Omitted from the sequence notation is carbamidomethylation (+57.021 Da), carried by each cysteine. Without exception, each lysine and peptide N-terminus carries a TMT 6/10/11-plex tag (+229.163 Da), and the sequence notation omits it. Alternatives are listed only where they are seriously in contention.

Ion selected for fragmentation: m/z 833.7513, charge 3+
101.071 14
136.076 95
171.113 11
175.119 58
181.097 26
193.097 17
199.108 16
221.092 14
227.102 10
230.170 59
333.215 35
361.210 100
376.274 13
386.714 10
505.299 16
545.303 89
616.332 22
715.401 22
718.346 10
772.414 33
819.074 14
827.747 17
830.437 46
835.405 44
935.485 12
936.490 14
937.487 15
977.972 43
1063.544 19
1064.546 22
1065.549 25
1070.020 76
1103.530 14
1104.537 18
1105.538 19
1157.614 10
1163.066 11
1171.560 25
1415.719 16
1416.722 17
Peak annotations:
175.119,y1 +R
830.437,y7
977.972,y18^2
1070.020,y20^2 +PS
361.210,b1 +M
616.332,b4 +PSA
715.401,b5 +V
935.485,b7 +GY
1063.544,b8 +Q
333.215,a1
827.747,precursor-18^3
171.113,int. AV
181.097,int. PT-18
193.097,int. GY-28
199.108,int. PT
221.092,int. GY
101.071,Imm-Q
136.076,Imm-Y
230.170,whole tag
936.490,b7 13C
937.487,b7 13C2
1064.546,b8 13C
1065.549,b8 13C2
Proposed peptide: MPSAVGYQPTLGTDLGDLQER with a sodium ion in place of a proton (+21.982 Da); the site is not settled
Probability correct: 0.40
Next best: none in contention
Observed mass: 2498.232 Da

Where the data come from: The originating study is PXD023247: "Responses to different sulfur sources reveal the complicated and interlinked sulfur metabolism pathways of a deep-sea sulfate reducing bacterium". Taxon: Oceanidesulfovibrio marinus. Sample details: run type: fraction series; strain: CS1; material: cells. Digestion enzyme: trypsin. Run on Q Exactive Plus, fragmented with HCD.